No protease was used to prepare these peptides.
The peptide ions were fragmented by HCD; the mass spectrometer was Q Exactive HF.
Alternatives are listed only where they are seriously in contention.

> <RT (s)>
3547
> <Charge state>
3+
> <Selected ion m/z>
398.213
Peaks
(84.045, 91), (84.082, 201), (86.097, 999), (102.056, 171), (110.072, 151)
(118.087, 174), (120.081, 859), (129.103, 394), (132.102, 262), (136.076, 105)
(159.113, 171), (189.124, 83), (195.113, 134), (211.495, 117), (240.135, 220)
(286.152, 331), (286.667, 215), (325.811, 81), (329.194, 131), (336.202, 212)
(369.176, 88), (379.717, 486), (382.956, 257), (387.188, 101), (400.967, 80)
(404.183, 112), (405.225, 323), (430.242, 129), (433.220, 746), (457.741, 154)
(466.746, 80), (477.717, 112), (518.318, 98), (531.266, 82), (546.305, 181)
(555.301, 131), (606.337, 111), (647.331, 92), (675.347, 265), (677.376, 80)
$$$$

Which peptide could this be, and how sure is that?
REFLEKEEL, probability 99%

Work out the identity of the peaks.
imm L/I at 86.097, imm F at 120.081, b3 at 433.220, b2 at 286.152, a3 at 405.225, b5 at 675.347, y1 at 132.102, imm K-NH3 at 84.082, b4 at 546.305, imm E at 102.056, b7-H2O²⁺ at 457.741, int. EKE at 387.188, y5 at 647.331, imm E-H2O at 84.045, int. EKE-H2O at 369.176, b8²⁺ at 531.266, b7²⁺ at 466.746

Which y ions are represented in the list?
y1 and y5.

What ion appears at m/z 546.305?
m/z 546.305: b4, the first 4 residues (REFL), charge 1+.